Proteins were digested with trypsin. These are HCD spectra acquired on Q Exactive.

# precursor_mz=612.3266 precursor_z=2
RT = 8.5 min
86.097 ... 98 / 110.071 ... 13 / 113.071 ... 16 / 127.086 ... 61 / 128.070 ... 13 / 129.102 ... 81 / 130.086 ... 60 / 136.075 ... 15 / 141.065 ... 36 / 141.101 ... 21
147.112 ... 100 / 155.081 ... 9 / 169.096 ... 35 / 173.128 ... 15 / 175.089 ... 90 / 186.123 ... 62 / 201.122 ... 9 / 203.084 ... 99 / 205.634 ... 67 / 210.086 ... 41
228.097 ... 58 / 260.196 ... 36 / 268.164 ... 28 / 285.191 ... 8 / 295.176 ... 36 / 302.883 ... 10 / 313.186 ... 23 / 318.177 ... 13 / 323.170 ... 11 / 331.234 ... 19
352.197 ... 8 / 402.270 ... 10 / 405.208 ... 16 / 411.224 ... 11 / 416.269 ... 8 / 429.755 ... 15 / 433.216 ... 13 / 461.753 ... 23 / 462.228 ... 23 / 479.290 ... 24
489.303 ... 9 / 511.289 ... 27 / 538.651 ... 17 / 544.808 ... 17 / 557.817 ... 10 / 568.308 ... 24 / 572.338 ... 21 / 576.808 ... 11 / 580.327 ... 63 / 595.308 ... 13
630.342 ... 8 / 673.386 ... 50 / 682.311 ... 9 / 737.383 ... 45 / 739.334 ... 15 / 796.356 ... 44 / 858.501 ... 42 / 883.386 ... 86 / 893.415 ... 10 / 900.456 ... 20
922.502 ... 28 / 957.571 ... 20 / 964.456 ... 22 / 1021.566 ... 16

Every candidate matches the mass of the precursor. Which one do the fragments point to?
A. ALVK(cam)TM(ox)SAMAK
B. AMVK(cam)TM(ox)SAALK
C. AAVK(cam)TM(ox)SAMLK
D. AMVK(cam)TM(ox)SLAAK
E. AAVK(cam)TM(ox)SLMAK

Answer: B

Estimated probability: 0.90
Ion assignments: 147.112 is y1, 260.196 is y2, 331.234 is y3, 402.270 is y4, 489.303 is y5, 737.383 is y7, 922.502 is y8, 461.753 is y8++, 1021.566 is y9, 511.289 is y9++, 576.808 is y10++, 203.084 is b2, 893.415 is b8, 964.456 is b9, 129.102 is y1-H2O, 130.086 is y1-NH3, 572.338 is y6-CH4SO, 673.386 is y7-CH4SO, 858.501 is y8-CH4SO, 429.755 is y8-CH4SO++, 957.571 is y9-CH4SO, 479.290 is y9-CH4SO++, 544.808 is y10-CH4SO++, 900.456 is b9-CH4SO, 175.089 is a2, 580.327 is prec-CH4SO++, 86.097 is imm. L/I